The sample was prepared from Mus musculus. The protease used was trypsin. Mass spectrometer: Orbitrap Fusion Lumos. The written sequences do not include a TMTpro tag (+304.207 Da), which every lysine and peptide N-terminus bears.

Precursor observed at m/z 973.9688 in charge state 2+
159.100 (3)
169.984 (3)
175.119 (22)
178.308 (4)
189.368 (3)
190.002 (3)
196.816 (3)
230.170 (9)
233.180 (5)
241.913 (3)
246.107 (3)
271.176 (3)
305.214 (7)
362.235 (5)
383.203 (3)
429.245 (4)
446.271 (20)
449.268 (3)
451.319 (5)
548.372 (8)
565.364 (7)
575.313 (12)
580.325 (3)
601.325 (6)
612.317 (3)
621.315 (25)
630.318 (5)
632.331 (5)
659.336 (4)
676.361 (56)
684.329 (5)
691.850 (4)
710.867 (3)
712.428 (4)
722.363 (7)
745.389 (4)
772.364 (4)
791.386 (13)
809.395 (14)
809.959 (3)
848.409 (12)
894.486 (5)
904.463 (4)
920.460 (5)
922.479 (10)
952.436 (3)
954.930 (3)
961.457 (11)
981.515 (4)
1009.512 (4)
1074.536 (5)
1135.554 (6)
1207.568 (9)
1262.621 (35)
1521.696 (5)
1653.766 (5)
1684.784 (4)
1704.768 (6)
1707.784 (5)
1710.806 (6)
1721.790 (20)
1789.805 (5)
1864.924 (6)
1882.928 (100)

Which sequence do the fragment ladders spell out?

From precursor m/z 973.9688 and charge 2+, the neutral mass comes to 1945.923 Da.

y series, read from the C-terminus, starting from water plus a proton (19.018):
y1 175.119: +156.101 = R
y ion 446.271: +271.152 = an unassigned stretch
y ion 575.313: +129.042 = E
y ion 676.361: +101.048 = T
y ion 791.386: +115.025 = D
Remainder from the last y ion to MH+: 1155.54 = an unassigned stretch

From a start of one proton (1.007), the b ions read from the N-terminal end:
b1 362.235: +361.228 = G with the terminal +304.21
b2 449.268: +87.033 = S
b4 621.315: +172.047 = a gap that may be D + G (this step gives no order)
b5 722.363: +101.048 = T
b6 809.395: +87.032 = S
b7 922.479: +113.084 = L/I
b8 1009.512: +87.033 = S

Across the two ladders, b 1009.512 to the complement of y 791.386: 147.04 = M(+15.99)

Result: GS<172.047>TSLSM[+15.9949]DTE<271.152>R, incomplete where a mass is shown. L = Leu or Ile.

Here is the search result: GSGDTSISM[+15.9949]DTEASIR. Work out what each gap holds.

GD weighs 172.048, for the gap of 172.047.
ASI weighs 271.153, for the gap of 271.152.
Whole peptide: calculated 1945.922 Da, measured 1945.923.

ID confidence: firm, 99%
Fragment annotation: 175.119: y(1); 271.176: y(2)-17; 305.214: intact tag; 362.235: b(1); 429.245: y(4)-17; 446.271: y(4); 449.268: b(2); 575.313: y(5); 621.315: b(4); 659.336: y(6)-17; 676.361: y(6); 722.363: b(5); 791.386: y(7); 809.395: b(6); 894.486: a(7); 904.463: b(7)-18; 922.479: b(7); 961.457: y(9)-64; 981.515: a(8); 1009.512: b(8); 1074.536: y(10)-64; 1207.568: y(11)-18; 1262.621: y(12)-64; 1521.696: y(15)-64